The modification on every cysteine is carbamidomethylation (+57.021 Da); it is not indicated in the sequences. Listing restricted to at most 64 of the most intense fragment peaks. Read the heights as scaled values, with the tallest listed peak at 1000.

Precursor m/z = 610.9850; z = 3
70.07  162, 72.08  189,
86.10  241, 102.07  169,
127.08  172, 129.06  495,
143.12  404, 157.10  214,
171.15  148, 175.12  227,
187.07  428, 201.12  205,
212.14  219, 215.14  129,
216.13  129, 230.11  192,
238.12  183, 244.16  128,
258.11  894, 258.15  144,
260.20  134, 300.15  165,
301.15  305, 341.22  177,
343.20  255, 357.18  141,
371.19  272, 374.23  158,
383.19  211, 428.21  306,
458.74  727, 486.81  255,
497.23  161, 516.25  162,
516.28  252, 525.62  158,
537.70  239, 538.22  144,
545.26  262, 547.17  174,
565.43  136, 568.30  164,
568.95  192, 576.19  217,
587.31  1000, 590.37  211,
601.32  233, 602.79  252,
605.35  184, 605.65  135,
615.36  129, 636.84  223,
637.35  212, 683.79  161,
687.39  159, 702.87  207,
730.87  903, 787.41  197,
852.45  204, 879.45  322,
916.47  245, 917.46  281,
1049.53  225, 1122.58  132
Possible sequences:
1) AGEIGMVSGIPQEHLHR [99%]
Modifications: none; Formula: C78H127N25O24S; Error: +6.8 ppm; Share of listed intensity explained: 42%; Bonds covered: 8 of 16; Measured neutral mass: 1829.933 Da
Peaks accounted for: 70.07 imm(P), 72.08 imm(V), 86.10 imm(L/I), 129.06 b(2)+, 175.12 y(1)+, 230.11 a(3)+, 258.11 b(3)+, 343.20 a(4)+, 357.18 internal GEIG, 371.19 b(4)+, 428.21 b(5)+, 458.74 y(7)++, 587.31 y(10)++, 636.84 y(11)++, 730.87 y(13)++, 787.41 y(14)++, 916.47 y(7)+, 1122.58 b(12)-H2O+

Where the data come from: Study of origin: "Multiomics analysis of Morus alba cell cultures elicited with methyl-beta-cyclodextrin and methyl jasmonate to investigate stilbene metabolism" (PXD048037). The sample was taken from Morus alba. Lyophilized cells washed, phenol protein extraction, methanol/ammonium acetate precipitation, trypsin digestion, C18 cleanup; Agilent 1290 UHPLC with AdvanceBio Peptide mapping column, 3-40% ACN gradient, 6550 iFunnel Q-TOF, Auto MS/MS top 20, label-free. Proteins were subjected to digestion with trypsin. Fragmentation was carried out by CID, with 6550 iFunnel Q-TOF LC/MS as the instrument.